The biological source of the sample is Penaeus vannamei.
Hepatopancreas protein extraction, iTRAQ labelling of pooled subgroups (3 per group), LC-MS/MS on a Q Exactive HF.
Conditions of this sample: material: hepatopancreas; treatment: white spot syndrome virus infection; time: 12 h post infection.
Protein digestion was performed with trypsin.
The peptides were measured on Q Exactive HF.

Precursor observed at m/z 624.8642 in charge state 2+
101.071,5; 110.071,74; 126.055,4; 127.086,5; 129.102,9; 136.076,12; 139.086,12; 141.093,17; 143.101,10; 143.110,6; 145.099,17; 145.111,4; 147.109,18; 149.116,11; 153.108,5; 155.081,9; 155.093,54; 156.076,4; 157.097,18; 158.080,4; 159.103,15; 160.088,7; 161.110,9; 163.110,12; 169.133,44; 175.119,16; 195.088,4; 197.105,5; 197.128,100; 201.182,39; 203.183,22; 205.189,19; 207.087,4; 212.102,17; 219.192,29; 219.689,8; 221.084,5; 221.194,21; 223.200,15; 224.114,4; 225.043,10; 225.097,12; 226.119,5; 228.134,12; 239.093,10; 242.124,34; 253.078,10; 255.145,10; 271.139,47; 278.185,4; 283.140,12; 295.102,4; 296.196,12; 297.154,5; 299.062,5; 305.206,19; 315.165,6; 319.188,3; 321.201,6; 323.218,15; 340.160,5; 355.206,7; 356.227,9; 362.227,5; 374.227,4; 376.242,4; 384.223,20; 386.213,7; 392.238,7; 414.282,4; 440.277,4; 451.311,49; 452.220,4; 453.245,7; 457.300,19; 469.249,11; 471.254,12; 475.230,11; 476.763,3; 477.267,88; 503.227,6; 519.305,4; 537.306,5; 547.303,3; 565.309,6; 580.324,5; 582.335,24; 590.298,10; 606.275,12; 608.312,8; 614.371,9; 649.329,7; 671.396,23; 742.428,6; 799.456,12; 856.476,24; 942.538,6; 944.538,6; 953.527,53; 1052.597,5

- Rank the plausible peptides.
  VPVPGGAGYK[iTRAQ8plex]
Confidence in the match: secure, 99%

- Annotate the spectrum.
  Imm-Y 136.076
a2+ 169.133
b2+ 197.128
int PGG 212.102
b3-H2O+ 278.185
int PGGA 283.140
b3+ 296.196
int PGGAG 340.160
y1+ 451.311
y7++ 477.267
y2+ 614.371
y3+ 671.396
y4+ 742.428
y5+ 799.456
y6+ 856.476
y7+ 953.527
y8+ 1052.597

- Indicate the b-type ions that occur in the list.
  b2 and b3.

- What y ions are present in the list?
  y1, y2, y3, y4, y5, y6, y7 and y8.